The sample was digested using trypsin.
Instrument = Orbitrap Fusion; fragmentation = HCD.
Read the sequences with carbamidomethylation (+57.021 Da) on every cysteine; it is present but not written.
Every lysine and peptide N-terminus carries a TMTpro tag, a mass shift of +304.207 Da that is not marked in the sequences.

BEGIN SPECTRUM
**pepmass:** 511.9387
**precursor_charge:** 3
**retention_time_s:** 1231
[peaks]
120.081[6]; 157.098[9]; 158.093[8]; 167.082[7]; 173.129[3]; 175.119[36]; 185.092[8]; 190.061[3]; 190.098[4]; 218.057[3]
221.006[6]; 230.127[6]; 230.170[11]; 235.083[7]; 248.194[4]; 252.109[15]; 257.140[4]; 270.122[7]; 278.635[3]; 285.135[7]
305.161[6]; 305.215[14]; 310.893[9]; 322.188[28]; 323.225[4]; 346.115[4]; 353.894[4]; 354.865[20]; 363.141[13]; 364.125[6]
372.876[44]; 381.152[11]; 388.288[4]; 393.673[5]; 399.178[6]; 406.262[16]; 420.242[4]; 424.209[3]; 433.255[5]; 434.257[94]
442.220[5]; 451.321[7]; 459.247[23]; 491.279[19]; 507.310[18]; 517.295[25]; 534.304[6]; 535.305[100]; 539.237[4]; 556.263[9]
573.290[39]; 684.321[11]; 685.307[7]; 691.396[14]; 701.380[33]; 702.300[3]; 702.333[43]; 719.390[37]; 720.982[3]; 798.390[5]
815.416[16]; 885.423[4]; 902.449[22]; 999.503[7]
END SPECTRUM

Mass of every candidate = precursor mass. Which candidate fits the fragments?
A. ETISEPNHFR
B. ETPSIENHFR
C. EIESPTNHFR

Which one? B, ETPSIENHFR.

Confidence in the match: very strong
Assigned peaks:
120.081,Imm-F
157.098,int(PS-CO)
158.093,y(1)-NH3
167.082,int(PS-H2O)
175.119,y(1)
185.092,int(PS)
230.127,y(3)(2+)
252.109,int(NH)
257.140,int(HF-CO)
278.635,y(4)-NH3(2+)
285.135,int(HF)
305.161,y(2)-NH3
305.215,whole tag
322.188,y(2)
363.141,int(ENH-H2O)
381.152,int(ENH)
399.178,int(NHF)
406.262,a(1)
434.257,b(1)
442.220,y(3)-NH3
459.247,y(3)
507.310,a(2)
517.295,b(2)-H2O
535.305,b(2)
556.263,y(4)-NH3
573.290,y(4)
684.321,y(5)-H2O
685.307,y(5)-NH3
691.396,a(4)
701.380,b(4)-H2O
702.333,y(5)
719.390,b(4)
798.390,y(6)-NH3
815.416,y(6)
885.423,y(7)-NH3
902.449,y(7)
999.503,y(8)